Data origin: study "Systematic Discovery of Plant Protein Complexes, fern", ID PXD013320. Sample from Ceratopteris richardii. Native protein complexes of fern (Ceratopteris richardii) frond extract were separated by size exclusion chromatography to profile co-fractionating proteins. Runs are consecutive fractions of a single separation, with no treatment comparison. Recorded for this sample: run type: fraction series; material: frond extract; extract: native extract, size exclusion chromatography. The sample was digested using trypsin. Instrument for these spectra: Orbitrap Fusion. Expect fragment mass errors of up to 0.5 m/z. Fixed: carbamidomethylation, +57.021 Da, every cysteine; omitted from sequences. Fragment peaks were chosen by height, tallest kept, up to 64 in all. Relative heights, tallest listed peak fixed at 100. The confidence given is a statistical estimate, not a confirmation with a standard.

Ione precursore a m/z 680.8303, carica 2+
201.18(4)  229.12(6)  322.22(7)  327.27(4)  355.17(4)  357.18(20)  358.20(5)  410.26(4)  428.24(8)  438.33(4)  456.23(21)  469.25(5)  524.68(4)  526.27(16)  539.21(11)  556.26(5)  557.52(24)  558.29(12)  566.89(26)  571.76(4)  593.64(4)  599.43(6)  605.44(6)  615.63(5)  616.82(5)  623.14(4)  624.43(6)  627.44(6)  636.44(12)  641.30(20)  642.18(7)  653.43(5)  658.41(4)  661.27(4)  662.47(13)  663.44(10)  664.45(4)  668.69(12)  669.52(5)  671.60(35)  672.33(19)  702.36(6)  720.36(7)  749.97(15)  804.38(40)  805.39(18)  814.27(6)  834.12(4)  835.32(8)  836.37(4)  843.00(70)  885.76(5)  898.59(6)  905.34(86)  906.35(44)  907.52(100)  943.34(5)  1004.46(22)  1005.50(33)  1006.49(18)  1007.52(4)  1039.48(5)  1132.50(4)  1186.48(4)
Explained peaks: a2 at 201.18, b2 at 229.12, y2 at 322.22, b3 at 357.18, b3 iso1 at 358.20, a4 at 428.24, b4-H2O at 438.33, b4 at 456.23, y3 at 469.25, y4 at 526.27, b5-H2O at 539.21, y9++ at 566.89, y5 at 641.30, y5 iso1 at 642.18, parent-H2O++ at 671.60, b6-H2O at 702.36, b6 at 720.36, y6 at 804.38, y6 iso1 at 805.39, b7 at 835.32, b7 iso1 at 836.37, y7 at 905.34, y7 iso1 at 906.35, y8 at 1004.46, b9 at 1039.48, y9 at 1132.50, b10 at 1186.48
ID: IDQVTYDGFFR (99%)
PTMs: none
Elemental formula: C63H89N15O19
Theoretical neutral mass: 1359.6459 Da
Precursor error: +0.1 ppm
Share of listed intensity explained: 49%
Bond coverage: 9 of 10
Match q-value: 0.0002
Species: Ceratopteris richardii
Observed mass: 1359.646 Da